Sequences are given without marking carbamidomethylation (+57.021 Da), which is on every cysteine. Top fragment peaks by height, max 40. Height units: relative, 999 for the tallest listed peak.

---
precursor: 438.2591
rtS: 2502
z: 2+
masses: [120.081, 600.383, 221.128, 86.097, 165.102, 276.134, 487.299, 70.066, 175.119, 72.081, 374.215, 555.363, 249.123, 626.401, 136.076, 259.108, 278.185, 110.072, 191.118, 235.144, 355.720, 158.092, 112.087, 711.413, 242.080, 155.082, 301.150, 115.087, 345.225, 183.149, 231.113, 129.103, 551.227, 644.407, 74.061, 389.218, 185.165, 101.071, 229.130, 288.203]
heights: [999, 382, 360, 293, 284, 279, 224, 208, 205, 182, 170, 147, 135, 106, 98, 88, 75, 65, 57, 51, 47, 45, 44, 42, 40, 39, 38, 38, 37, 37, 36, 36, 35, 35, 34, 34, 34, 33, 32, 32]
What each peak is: {"86.097": "immonium L/I", "101.071": "immonium Q", "112.087": "immonium R-NH3", "120.081": "immonium F", "158.092": "y1-NH3", "175.119": "y1", "229.130": "y2-NH3", "259.108": "b2-NH3", "276.134": "b2", "374.215": "y4", "389.218": "b3", "487.299": "y5", "600.383": "y6", "711.413": "y7-NH3"}
ID: FQLLGAAR
Probability correct: 0.99
Elemental formula: C40H66N12O10
Calculated monoisotopic mass: 874.5025 Da
Error: +1.3 ppm
Matched intensity: 56%
Cleavages seen: 4 of 7
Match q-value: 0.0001
Protein match: Transcriptional regulator (TetR-family) (FRAAL6055, Q0RCZ5)
Location: 25-32
Protein's organism: Frankia alni

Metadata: The origin of the sample is Frankia alni ACN14a. The sample: strain: ACN14a. Proteins were proteolysed with trypsin. MS/MS acquired on Q Exactive.